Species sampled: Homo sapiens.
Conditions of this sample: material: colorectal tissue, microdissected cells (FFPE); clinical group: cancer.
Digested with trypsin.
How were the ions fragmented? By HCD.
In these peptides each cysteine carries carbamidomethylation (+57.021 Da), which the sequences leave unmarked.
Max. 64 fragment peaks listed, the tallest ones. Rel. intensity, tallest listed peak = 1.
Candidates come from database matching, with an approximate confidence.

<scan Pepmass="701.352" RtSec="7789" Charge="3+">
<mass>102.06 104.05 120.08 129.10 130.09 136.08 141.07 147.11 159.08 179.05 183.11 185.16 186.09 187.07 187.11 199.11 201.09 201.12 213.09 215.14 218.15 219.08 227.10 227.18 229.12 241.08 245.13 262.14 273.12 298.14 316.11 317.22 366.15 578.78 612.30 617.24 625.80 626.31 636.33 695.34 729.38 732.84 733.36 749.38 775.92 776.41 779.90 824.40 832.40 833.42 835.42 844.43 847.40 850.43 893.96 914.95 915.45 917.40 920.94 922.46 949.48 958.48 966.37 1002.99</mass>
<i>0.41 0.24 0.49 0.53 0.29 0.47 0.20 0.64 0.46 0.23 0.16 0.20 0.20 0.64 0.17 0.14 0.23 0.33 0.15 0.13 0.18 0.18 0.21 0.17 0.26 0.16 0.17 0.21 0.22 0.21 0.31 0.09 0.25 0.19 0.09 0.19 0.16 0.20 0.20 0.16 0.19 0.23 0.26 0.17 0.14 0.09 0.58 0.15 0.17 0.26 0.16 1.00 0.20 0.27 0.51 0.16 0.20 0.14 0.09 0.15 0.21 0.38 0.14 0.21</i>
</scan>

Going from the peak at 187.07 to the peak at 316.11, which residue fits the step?
They sit 129.04 apart, and that matches glutamate (E) (residue mass 129.04).

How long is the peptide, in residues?
18 residues in total.

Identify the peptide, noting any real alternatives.
GQ(deam)EVETSVTYYRLEEVAK, highly likely, 90%; else GQEVETSVTYYRLEEVAK at M+1, less likely, 5%

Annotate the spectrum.
* 147.11 = y1+
* 218.15 = y2+
* 317.22 = y3+
* 636.33 = y10++
* 729.38 = y12++
* 779.90 = y13++
* 844.43 = y14++
* 893.96 = y15++
* 958.48 = y16++
* 187.07 = b2+
* 316.11 = b3+
* 129.10 = y1-H2O+
* 130.09 = y1-NH3+
* 201.12 = y2-NH3+
* 835.42 = y14-H2O++
* 949.48 = y16-H2O++
* 159.08 = a2+
* 695.34 = p-H2O+++
* 187.11 = SV internal
* 229.12 = EV internal
* 102.06 = immonium E
* 136.08 = immonium Y